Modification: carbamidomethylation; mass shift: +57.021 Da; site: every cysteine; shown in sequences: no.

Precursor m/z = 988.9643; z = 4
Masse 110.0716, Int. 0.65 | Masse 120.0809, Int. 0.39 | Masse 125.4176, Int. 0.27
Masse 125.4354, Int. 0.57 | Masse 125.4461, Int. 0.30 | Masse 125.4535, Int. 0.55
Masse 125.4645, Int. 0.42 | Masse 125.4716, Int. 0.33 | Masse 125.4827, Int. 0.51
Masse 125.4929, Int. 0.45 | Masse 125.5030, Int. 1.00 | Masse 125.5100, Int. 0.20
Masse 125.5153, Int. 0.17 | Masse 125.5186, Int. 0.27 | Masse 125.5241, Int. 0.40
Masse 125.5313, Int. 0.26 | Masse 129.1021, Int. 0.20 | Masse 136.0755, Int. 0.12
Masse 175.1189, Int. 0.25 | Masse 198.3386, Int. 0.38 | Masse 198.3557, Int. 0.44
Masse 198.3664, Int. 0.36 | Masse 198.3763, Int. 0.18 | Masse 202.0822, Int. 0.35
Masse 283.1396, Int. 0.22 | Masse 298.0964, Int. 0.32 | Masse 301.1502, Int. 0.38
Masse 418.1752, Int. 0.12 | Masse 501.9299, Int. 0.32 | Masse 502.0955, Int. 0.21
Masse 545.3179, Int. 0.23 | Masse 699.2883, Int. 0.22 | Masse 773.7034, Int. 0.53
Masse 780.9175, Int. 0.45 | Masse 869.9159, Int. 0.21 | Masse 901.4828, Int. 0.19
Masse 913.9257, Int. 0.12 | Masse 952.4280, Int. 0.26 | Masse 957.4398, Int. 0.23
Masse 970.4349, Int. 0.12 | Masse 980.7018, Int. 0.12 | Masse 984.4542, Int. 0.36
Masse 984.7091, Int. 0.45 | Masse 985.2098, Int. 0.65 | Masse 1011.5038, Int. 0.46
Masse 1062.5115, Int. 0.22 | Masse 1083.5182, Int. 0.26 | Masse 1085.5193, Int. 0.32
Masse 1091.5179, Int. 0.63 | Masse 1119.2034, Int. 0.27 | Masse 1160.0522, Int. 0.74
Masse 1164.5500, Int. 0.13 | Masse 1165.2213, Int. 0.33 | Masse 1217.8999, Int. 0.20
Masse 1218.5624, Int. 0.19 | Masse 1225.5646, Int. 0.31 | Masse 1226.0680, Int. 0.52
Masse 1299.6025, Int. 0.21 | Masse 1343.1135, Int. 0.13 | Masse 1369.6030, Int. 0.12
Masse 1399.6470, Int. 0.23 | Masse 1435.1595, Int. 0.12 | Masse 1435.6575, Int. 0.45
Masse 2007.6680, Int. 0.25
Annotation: 110.0716 -> immonium H, 120.0809 -> immonium F, 175.1189 -> y1, 202.0822 -> b2, 283.1396 -> b3-H2O, 301.1502 -> b3, 545.3179 -> y4, 699.2883 -> b6, 773.7034 -> y19+++, 780.9175 -> y12++, 901.4828 -> y7, 952.4280 -> b9-H2O, 970.4349 -> b9, 984.4542 -> p-NH3++++, 984.7091 -> p-NH3++++ isotope, 1011.5038 -> y17++, 1083.5182 -> b10, 1091.5179 -> y18++, 1160.0522 -> y19++, 1164.5500 -> y30+++, 1217.8999 -> y31+++, 1225.5646 -> y20++, 1226.0680 -> y20++ isotope, 1399.6470 -> y23++, 1435.1595 -> y24++, 1435.6575 -> y24++ isotope
Best candidate: NSVCHTATVIANSFMHCGTTSDQFLRDNLEWLAR via the M+1 peak
P(correct): 90%
Next best: n/a
Chemical formula: C168H259N51O54S3; Explained intensity: 44%; Backbone bonds with an ion: 15 of 33; Protein's organism: Homo sapiens; Neutral mass: 3951.828 Da (M+1 peak); Stretches of unproven order: N1-S2, H5-T6, A7-V9, N12-F14, G18-D22, Q23-D27, N28-E30, W31-A33

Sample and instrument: The sample was prepared from Homo sapiens. Sample details: material: Burkitt lymphoma cells; extract: whole proteome; method: Q Exactive LC-MS/MS. The peptides result from digestion with trypsin. Fragmentation was done with HCD.